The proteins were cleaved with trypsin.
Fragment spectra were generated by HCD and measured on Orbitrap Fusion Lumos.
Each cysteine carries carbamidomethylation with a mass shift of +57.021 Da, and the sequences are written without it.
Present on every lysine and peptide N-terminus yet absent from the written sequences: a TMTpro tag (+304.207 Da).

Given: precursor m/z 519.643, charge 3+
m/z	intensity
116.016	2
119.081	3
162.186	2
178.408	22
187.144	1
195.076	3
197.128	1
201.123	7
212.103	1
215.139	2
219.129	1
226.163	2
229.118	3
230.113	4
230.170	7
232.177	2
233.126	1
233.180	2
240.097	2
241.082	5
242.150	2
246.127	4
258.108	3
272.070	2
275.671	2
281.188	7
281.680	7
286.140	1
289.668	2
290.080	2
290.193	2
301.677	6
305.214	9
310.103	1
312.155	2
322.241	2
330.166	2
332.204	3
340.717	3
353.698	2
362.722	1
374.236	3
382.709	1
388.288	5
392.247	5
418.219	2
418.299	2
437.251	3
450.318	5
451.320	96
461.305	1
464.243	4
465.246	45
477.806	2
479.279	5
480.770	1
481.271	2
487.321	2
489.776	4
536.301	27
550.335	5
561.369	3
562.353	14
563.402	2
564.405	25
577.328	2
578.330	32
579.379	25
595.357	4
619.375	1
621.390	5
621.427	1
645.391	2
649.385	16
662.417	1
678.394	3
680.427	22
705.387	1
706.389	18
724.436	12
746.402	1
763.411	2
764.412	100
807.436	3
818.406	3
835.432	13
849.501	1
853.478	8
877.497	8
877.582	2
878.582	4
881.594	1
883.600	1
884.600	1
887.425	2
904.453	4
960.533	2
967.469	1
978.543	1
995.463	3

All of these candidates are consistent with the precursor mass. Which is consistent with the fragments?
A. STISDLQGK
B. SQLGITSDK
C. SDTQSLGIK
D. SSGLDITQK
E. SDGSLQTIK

D, namely SSGLDITQK. The b and y ion matches total 3 for A, 3 for B, 5 for C, 13 for D and 5 for E.

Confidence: confident, 99%
Peak identities: {"451.320": "y1", "226.163": "y1++", "579.379": "y2", "290.193": "y2++", "680.427": "y3", "340.717": "y3++", "392.247": "b1", "479.279": "b2", "536.301": "b3", "649.385": "b4", "764.412": "b5", "877.497": "b6", "978.543": "b7", "561.369": "y2-H2O", "562.353": "y2-NH3", "281.680": "y2-NH3++", "662.417": "y3-H2O", "332.204": "y3-NH3++", "746.402": "b5-H2O", "960.533": "b7-H2O", "621.390": "a4", "849.501": "a6", "187.144": "int. IT-CO", "197.128": "int. IT-H2O", "201.123": "int. LD-CO", "212.103": "int. TQ-H2O", "215.139": "int. IT", "229.118": "int. LD", "230.113": "int. TQ", "286.140": "int. GLD", "312.155": "int. DIT-H2O", "330.166": "int. DIT", "305.214": "tag ion"}